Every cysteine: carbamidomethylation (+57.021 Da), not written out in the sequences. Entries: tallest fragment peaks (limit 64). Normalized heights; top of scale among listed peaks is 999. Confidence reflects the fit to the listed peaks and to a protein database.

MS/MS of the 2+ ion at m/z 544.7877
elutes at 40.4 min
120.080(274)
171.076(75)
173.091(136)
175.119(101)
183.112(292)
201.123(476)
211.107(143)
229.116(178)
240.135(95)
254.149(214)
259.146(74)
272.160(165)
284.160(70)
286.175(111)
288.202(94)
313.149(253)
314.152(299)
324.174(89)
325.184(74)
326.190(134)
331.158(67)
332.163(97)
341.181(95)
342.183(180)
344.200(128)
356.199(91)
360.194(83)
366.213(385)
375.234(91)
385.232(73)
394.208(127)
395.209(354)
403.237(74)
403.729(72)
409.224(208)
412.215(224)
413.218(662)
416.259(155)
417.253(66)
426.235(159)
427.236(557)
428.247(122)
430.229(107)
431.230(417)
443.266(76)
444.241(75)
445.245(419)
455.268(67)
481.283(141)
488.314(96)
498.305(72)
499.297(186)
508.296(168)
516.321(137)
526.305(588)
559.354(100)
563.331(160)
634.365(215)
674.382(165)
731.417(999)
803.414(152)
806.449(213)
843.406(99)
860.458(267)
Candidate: EVEPAFQLR - secure
Elemental formula: C49H77N13O15 | Monoisotopic mass: 1087.5662 Da | Precursor error: -4.9 ppm | Explained intensity: 28% | Bonds covered: 7 of 8 | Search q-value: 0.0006 | Protein's organism: Homo sapiens | Observed mass: 1087.561 Da | Residues the ladder does not order: E1-V2
Marked peaks:
120.080,imm F
175.119,y1
201.123,a2
211.107,b2-H2O
229.116,b2
288.202,y2
366.213,y6 2+
416.259,y3
563.331,y4
634.365,y5
731.417,y6
860.458,y7

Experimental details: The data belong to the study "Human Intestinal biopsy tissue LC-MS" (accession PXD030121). Species: Homo sapiens. The sample was digested using trypsin. Which instrument and fragmentation? Orbitrap Exploris 480 and HCD.